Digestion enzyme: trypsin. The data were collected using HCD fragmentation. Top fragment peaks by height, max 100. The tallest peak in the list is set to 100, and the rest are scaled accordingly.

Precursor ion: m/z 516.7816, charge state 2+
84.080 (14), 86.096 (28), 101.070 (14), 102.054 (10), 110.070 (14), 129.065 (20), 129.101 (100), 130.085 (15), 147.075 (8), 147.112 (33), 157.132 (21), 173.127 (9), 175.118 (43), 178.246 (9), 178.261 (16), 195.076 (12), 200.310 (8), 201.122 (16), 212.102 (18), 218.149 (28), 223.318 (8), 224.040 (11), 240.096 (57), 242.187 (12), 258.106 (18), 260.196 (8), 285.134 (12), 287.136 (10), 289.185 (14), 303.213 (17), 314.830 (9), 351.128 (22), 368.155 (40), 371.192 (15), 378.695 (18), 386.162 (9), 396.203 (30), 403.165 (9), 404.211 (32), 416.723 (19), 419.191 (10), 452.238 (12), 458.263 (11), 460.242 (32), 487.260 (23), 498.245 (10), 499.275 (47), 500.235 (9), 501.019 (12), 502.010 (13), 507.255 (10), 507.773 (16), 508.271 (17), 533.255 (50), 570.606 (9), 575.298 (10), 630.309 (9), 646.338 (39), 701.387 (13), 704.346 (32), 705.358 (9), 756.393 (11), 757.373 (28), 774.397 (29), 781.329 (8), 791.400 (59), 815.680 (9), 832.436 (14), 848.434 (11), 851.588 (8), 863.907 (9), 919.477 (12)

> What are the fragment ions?
- y1+ +K, 147.112
- y2+ +A, 218.149
- y5+ +LED, 575.298
- y6+ +E, 704.346
- y7+ +K, 832.436
- y7++, 416.723
- y8+ +S, 919.477
- y8++, 460.242
- b2+ +LS, 201.122
- b4+ +KE, 458.263
- y1-H2O+, 129.101
- y1-NH3+, 130.085
- a2+, 173.127
- prec-H2O++, 507.773
- prec-NH3++, 508.271
- imm K-NH3, 84.080
- imm L/I, 86.096
- imm E, 102.054

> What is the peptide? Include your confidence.
LSKELEDAK (confidence 0.99)

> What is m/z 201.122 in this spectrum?
m/z 201.122 is assigned as b2+, that is, the first 2 residues (LS), charge 1+.